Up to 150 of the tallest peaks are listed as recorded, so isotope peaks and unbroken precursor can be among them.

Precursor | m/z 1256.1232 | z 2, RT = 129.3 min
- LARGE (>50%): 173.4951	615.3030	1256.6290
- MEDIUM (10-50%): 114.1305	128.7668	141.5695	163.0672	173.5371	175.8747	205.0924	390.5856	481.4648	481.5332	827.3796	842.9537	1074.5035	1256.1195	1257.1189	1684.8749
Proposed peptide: EKLEDPDPGVQSAAVNVIC[Carboxymethyl]ELAR
Confidence: 60%
Next best: anything else, 40%
Peak labels:
ion	m/z
b5	615.3030
b7	827.3796
y16++	842.9537
prec++	1256.1195
prec++ isotope	1256.6290
y16	1684.8749

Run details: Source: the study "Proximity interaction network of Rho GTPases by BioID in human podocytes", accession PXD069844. Source organism: Homo sapiens. BioID proximity labelling in immortalized human podocytes with BirA-tagged RhoA, Rac1 and Cdc42 baits. Baits cover wild-type, nucleotide-free and constitutively active forms to map interactors of each nucleotide state. The sample: material: immortalized podocytes, streptavidin pulldown; treatment: BioID bait Cdc42; genotype: wild type. Cleavage enzyme: trypsin. Spectra were acquired on Orbitrap Fusion.